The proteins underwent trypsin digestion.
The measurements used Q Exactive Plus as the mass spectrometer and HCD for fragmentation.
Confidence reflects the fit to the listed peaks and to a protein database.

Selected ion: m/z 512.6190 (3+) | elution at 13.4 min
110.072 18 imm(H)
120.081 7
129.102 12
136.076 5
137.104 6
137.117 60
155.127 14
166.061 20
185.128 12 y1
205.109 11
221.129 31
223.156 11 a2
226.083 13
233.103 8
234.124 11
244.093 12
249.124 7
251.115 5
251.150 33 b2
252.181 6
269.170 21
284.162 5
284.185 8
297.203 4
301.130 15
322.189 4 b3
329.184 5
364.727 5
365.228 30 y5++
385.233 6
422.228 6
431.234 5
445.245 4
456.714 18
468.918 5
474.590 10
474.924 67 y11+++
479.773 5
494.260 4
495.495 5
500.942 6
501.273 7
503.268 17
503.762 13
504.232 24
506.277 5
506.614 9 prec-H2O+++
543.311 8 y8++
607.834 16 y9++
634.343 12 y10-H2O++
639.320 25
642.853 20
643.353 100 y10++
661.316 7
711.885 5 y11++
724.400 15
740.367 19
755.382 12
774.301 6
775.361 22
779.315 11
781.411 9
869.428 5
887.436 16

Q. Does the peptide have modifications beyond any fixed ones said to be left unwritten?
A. Yes, report a heavy SILAC label on K8, a heavy SILAC label on R11 and a heavy SILAC label on R12.

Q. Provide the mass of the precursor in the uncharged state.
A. The m/z less the proton mass (1.00728), all multiplied by 3, is 1534.835 Da.

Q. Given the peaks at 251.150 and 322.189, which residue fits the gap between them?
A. The separation is 71.039, consistent with alanine (A) at residue mass 71.037.

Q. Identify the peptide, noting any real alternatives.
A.
1. LHAEQLDK[+8.0142]NQR[+10.0083]R[+10.0083] - firm